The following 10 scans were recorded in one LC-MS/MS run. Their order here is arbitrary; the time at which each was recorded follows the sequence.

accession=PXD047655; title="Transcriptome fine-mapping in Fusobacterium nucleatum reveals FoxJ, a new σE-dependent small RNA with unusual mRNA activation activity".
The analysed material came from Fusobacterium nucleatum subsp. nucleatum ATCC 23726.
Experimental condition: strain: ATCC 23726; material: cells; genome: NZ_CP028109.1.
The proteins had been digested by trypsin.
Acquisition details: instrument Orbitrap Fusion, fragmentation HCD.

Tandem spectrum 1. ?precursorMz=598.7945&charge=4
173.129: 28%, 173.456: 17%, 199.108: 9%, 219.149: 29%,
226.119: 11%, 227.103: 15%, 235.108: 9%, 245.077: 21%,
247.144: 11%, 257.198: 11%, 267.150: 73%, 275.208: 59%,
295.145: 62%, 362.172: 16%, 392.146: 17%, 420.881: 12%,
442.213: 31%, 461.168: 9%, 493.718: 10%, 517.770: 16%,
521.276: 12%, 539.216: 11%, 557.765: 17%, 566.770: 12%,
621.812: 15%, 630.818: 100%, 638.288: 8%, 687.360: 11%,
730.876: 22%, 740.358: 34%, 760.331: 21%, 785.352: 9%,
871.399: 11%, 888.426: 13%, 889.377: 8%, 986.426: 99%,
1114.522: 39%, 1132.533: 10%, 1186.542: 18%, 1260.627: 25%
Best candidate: FFFVDEFSLPELREDMDKK (confidence 99%)
Annotation: 199.11 int(PE-28); 219.15 int(FV-28); 227.10 int(PE); 235.11 int(FS); 245.08 int(DE); 247.14 int(FV); 257.20 y2-18; 267.15 a2; 275.21 y2; 295.15 b2; 362.17 int(FVD); 392.15 int(DEF); 420.88 y10^3; 442.21 b3; 517.77 y8^2; 521.28 y4; 621.81 y10-18^2; 630.82 y10^2; 687.36 y11^2; 730.88 y12^2; 740.36 int(PELRED); 785.35 b6; 1114.52 b9-18; 1132.53 b9; 1260.63 y10
RT (min): 116.9

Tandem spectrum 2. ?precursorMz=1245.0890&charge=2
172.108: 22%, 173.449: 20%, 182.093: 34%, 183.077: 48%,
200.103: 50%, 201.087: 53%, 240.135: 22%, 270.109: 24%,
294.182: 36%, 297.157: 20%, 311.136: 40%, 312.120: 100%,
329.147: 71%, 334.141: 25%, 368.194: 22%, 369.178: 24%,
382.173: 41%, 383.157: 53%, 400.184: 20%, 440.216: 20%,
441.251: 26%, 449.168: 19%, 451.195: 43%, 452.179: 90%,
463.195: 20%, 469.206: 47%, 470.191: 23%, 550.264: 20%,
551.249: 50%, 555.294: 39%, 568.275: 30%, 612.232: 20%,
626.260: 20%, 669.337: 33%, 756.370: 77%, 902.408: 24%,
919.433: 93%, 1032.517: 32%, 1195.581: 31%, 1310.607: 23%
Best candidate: QAEASVLFDFADYIYSNNFFK (confidence 99%)
Annotation: 172.11 a2; 182.09 b2-18; 183.08 b2-17; 200.10 b2; 201.09 int(AE); 294.18 y2; 311.14 b3-18; 312.12 b3-17; 329.15 b3; 334.14 int(DFA); 382.17 b4-18; 383.16 b4-17; 400.18 b4; 440.22 int(YIY); 441.25 y3; 449.17 int(DFAD); 463.20 int(SNNF); 469.21 b5-18; 470.19 b5-17; 555.29 y4; 568.28 b6-18; 669.34 y5; 756.37 y6; 902.41 y7-17; 919.43 y7; 1032.52 y8; 1195.58 y9; 1310.61 y10
RT (min): 132.7

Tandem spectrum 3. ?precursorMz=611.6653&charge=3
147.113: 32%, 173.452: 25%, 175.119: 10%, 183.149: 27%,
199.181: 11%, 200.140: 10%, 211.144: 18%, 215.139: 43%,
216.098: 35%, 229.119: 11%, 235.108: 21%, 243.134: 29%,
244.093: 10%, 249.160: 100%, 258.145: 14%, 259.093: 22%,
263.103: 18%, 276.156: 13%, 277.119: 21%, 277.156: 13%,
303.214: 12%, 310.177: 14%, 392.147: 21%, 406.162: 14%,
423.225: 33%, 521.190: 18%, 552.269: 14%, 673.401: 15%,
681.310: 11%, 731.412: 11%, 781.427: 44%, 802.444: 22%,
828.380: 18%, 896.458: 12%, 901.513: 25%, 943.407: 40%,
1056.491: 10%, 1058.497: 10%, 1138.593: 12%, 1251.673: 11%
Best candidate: IEEPILNKDPLNFYK (confidence 99%)
Annotation: 147.11 y1; 215.14 a2; 243.13 b2; 310.18 y2; 731.41 y12^2; 781.43 y6; 896.46 y7; 1138.59 y9; 1251.67 y10
RT (min): 91.0

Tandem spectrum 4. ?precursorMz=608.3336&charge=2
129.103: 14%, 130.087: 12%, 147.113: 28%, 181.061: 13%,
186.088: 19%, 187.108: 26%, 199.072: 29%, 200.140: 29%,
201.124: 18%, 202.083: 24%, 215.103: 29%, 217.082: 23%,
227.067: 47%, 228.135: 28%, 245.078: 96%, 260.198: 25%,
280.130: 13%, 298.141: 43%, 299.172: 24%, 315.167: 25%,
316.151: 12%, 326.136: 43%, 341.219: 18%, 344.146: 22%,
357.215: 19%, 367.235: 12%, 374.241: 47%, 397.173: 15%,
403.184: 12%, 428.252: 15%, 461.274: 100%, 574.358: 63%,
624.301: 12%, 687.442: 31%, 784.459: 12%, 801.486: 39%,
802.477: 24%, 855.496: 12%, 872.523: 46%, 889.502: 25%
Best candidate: EDVANLISNIK (confidence 99%)
Annotation: 129.10 y1-18; 130.09 y1-17; 147.11 y1; 186.09 int(AN); 187.11 int(DV-28); 200.14 int(NL-28); 201.12 int(IS); 202.08 int(SN); 215.10 int(DV); 217.08 a2; 227.07 b2-18; 228.14 int(NL); 245.08 b2; 260.20 y2; 299.17 int(ANL); 315.17 int(ISN); 316.15 a3; 326.14 b3-18; 341.22 int(NLI); 344.15 b3; 357.22 y3-17; 374.24 y3; 397.17 b4-18; 428.25 y8-17^2; 461.27 y4; 574.36 y5; 624.30 b6-18; 687.44 y6; 784.46 y7-17; 801.49 y7; 855.50 y8-17; 872.52 y8
RT (min): 91.5

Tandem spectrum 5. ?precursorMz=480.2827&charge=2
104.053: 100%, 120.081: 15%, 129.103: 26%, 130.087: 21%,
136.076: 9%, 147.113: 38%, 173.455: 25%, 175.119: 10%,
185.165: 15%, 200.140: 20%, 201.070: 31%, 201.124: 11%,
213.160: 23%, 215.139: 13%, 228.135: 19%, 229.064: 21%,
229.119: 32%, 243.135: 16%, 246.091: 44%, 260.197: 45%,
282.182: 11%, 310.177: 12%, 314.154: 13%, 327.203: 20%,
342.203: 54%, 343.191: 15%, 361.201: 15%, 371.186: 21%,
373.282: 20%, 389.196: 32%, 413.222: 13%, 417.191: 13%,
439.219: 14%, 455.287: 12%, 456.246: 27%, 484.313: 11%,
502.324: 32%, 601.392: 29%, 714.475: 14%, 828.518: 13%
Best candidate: MNLVEILK (confidence 99%)
Annotation: 104.05 Imm-M; 129.10 y1-18; 130.09 y1-17; 147.11 y1; 185.17 int(LV-28); 200.14 int(NL-28); 201.12 int(VE-28); 213.16 int(LV); 215.14 int(EI-28); 228.14 int(NL); 229.06 b2-17; 229.12 int(VE); 243.14 int(EI); 246.09 b2; 260.20 y2; 327.20 int(NLV); 342.20 int(LVE); 373.28 y3; 455.29 int(LVEI); 456.25 int(NLVE); 484.31 y4-18; 502.32 y4; 601.39 y5; 714.48 y6; 828.52 y7
RT (min): 96.6

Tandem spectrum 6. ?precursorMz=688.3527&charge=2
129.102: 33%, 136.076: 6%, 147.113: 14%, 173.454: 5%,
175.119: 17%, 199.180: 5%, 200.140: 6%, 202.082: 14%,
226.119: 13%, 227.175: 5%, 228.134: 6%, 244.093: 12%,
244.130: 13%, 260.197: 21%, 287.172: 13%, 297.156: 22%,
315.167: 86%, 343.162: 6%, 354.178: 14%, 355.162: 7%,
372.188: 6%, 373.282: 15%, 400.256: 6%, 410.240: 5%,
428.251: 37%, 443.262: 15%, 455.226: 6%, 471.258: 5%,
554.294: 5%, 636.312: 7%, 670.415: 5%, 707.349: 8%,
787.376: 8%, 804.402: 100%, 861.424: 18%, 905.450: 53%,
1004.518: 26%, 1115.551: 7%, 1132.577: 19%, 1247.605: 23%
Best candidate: KDQVTPAGQFER (confidence 99%)
Annotation: 175.12 y1; 200.14 int(QV-28); 226.12 b2-18; 228.13 int(QV); 244.09 int(DQ); 244.13 b2; 343.16 int(DQV); 354.18 y6^2; 355.16 b3-17; 372.19 b3; 443.26 a4; 471.26 b4; 554.29 b5-18; 636.31 y5; 707.35 y6; 787.38 y7-17; 804.40 y7; 905.45 y8; 1004.52 y9; 1115.55 y10-17; 1132.58 y10; 1247.61 y11
RT (min): 42.2

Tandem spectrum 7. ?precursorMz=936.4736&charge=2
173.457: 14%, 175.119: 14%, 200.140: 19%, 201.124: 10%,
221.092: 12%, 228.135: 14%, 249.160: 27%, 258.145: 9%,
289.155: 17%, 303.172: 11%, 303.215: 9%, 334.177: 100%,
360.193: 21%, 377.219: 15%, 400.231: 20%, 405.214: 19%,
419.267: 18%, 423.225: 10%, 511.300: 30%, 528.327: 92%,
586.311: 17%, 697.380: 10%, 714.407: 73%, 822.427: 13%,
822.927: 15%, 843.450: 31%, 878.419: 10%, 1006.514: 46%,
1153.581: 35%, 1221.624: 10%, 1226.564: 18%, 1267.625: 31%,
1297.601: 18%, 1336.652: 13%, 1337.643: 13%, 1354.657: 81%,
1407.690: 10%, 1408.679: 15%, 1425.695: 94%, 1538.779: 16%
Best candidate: LGYIASNFYEWPQRK (confidence 99%)
Annotation: 221.09 int(GY); 303.22 y2; 334.18 b3; 405.21 int(GYIA); 511.30 y4-17; 528.33 y4; 697.38 y5-17; 714.41 y5; 843.45 y6; 1006.51 y7; 1153.58 y8; 1267.63 y9; 1336.65 y10-18; 1354.66 y10; 1407.69 y11-18; 1408.68 y11-17; 1425.70 y11; 1538.78 y12
RT (min): 89.3

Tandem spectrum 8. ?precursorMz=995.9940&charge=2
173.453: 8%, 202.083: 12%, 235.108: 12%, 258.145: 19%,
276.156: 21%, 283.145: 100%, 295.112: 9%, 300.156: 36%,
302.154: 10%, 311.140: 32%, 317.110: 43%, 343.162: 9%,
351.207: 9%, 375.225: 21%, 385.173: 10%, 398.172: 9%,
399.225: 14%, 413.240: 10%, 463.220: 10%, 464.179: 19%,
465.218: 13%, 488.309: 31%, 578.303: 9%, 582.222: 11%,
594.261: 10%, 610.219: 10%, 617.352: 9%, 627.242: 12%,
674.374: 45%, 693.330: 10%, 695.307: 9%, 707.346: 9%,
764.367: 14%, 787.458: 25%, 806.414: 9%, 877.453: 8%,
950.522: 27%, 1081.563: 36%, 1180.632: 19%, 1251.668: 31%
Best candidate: YFSNDIAVMYLGELVEK (confidence 99%)
Annotation: 202.08 int(SN); 235.11 int(FS); 258.15 y2-18; 276.16 y2; 283.15 a2; 295.11 int(MY); 300.16 int(DIA); 302.15 int(AVM); 311.14 b2; 317.11 int(SND); 343.16 int(NDI); 375.23 y3; 398.17 b3; 399.23 int(DIAV); 413.24 int(LGEL); 463.22 int(YLGE); 464.18 int(FSND); 465.22 int(AVMY); 488.31 y4; 610.22 b5-17; 617.35 y5; 627.24 b5; 674.37 y6; 787.46 y7; 950.52 y8; 1081.56 y9; 1180.63 y10; 1251.67 y11
RT (min): 131.1

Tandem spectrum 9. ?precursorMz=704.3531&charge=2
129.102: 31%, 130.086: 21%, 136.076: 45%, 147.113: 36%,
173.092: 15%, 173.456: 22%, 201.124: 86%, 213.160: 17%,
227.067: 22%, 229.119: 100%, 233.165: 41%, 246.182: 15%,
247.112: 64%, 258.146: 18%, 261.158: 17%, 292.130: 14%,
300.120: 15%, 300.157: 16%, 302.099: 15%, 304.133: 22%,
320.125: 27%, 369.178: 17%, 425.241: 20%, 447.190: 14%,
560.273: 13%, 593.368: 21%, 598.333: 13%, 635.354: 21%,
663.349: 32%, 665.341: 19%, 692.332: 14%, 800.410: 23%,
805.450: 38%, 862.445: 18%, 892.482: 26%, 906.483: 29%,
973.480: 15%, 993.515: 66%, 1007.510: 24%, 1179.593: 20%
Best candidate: VEATDSPDSFIVK (confidence 99%)
Annotation: 129.10 y1-18; 130.09 y1-17; 147.11 y1; 201.12 a2; 229.12 b2; 246.18 y2; 300.12 int(DSP); 300.16 b3; 447.19 int(PDSF); 560.27 int(PDSFI); 593.37 y5; 805.45 y7; 892.48 y8; 1007.51 y9; 1179.59 y11
Further peaks fit a co-eluting peptide: DGFVQTYSHLGGK, 2+, precursor 704.85. Ions: 261.16 y3; 320.13 b3; 598.33 y6; 862.45 y8
RT (min): 69.6

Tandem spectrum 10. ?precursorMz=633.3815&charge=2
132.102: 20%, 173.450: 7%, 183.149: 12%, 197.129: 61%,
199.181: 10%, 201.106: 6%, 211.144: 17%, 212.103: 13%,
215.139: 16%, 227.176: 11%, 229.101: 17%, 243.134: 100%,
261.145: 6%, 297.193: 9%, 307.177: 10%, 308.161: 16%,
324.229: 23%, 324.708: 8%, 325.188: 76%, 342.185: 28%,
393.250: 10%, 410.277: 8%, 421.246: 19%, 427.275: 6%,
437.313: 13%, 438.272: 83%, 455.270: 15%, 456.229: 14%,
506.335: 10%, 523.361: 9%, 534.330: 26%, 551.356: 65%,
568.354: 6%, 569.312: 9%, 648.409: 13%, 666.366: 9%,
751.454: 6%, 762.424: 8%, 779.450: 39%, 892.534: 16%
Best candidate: NPIILPMLLEI (confidence 99%)
Annotation: 132.10 y1; 183.15 int(PI-28); 199.18 int(II-28); 201.11 int(PM-28); 211.14 int(PI); 212.10 b2; 227.18 int(II); 229.10 int(PM); 243.13 y2-18; 261.15 y2; 297.19 a3; 307.18 b3-18; 308.16 b3-17; 324.23 int(PII); 325.19 b3; 342.19 int(LPM); 410.28 a4; 421.25 b4-17; 437.31 int(PIIL); 438.27 b4; 455.27 int(ILPM); 523.36 a5; 534.33 b5-17; 551.36 b5; 648.41 b6; 751.45 a7; 762.42 b7-17; 779.45 b7; 892.53 b8
RT (min): 133.6